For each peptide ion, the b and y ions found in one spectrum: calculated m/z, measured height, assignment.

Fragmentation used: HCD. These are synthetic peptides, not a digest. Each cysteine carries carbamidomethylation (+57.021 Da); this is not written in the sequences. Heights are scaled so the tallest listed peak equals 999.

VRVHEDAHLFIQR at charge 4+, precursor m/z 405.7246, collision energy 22
175.119	38	y1
246.656	154	b4^2+
282.169	77	y4^2+
303.178	192	y2
311.177	38	b5^2+
315.495	192	b8^3+
338.711	154	y5^2+
353.189	154	b9^3+
368.690	154	b6^2+
402.212	154	b10^3+
404.209	38	b7^2+
416.262	653	y3
442.759	115	y7^2+
472.738	999	b8^2+
492.304	77	b4
500.272	115	y8^2+
529.281	307	b9^2+
563.330	653	y4
564.793	192	y9^2+
602.815	77	b10^2+
676.414	115	y5
736.374	38	b6
807.411	192	b7

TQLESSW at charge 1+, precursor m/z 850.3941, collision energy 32
205.097	140	y1
230.114	999	b2
292.129	120	y2
343.198	400	b3
379.161	50	y3
472.240	130	b4
621.288	40	y5

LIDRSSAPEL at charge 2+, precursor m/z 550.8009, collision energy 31
132.102	150	y1
227.175	20	b2
261.145	20	y2
358.197	340	y3
420.732	50	b8^2+
429.234	20	y4
498.303	20	b4
672.367	110	b6
743.405	999	b7
759.400	20	y7
840.457	20	b8
874.427	200	y8
969.500	380	b9
987.511	50	y9

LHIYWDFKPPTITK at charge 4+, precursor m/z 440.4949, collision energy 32
147.113	190	y1
248.160	310	y2
251.150	999	b2
328.703	110	y6^2+
357.192	50	b5^2+
361.245	140	y3
364.234	839	b3
392.750	70	y7^2+
462.292	60	y4
466.284	40	y8^2+
488.240	20	b7^2+
523.798	90	y9^2+
527.298	210	b4
559.345	160	y5
600.814	60	b9^2+
656.398	929	y6
713.377	30	b5
784.493	50	y7
828.404	60	b6
975.472	30	b7
1103.567	10	b8

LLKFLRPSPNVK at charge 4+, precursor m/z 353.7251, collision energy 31
147.113	999	y1
227.175	150	b2
229.142	70	y4^2+
246.181	240	y2
360.224	160	y3
386.266	140	b6^2+
395.908	70	y10^3+
434.792	40	b7^2+
455.777	170	y8^2+
457.277	100	y4
478.308	400	b8^2+
529.311	889	y9^2+
593.359	390	y10^2+
641.362	50	y6

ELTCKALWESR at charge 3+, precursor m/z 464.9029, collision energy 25
175.119	30	y1
243.134	60	b2
262.151	280	y2
289.140	210	y4^2+
345.682	40	y5^2+
391.194	579	y3
445.248	150	y7^2+
525.263	360	y8^2+
575.787	929	y9^2+
577.273	999	y4
632.329	60	y10^2+
690.357	190	y5
703.344	40	b6
761.394	130	y6
816.428	20	b7
889.489	70	y7

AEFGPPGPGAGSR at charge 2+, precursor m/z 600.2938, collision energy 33
175.119	50	y1
201.087	160	b2
319.172	30	y3
348.155	20	b3
349.683	100	y8^2+
398.209	999	y9^2+
405.177	30	b4
426.720	70	y10^2+
500.254	20	y11^2+
544.284	90	y6
601.305	110	y7
698.358	390	y8
795.411	240	y9
852.432	230	y10
999.501	90	y11

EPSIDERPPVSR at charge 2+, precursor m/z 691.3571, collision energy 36
175.119	240	y1
227.103	10	b2
262.151	40	y2
356.217	190	y6^2+
420.738	909	y7^2+
458.272	40	y4
478.251	30	y8^2+
542.246	10	b5
555.325	539	y5
560.785	10	b10^2+
578.309	50	y10^2+
626.836	999	y11^2+
711.426	30	y6
827.389	60	b7
840.469	50	y7
1155.612	10	y10
1207.595	50	b11

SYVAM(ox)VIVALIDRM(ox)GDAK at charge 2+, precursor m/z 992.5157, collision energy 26
218.150	999	y2
693.335	500	y6
1105.567	500	y10
1204.635	500	y11

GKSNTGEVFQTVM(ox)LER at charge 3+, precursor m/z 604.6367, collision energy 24
175.119	111	y1
186.124	111	b2
282.644	28	y4^2+
304.162	111	y2
332.178	111	y5^2+
337.659	28	b7^2+
382.702	166	y6^2+
387.199	111	b4
417.246	194	y3
446.731	305	y7^2+
460.727	111	b9^2+
488.246	55	b5
520.266	222	y8^2+
524.757	111	b10^2+
545.268	28	b6
564.281	721	y4
569.800	28	y9^2+
575.280	194	b11^2+
624.815	28	b12^2+
663.349	527	y5
674.310	361	b7
764.397	999	y6
773.379	777	b8
892.456	472	y7
920.447	278	b9
1039.524	139	y8
1048.506	111	b10
1149.553	55	b11

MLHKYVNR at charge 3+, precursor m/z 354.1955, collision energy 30
175.119	290	y1
245.132	30	b2
276.150	20	y4^2+
289.162	330	y2
340.198	110	y5^2+
382.191	50	b3
388.230	400	y3
408.727	939	y6^2+
465.269	180	y7^2+
510.286	10	b4
551.294	999	y4
679.389	939	y5
816.448	30	y6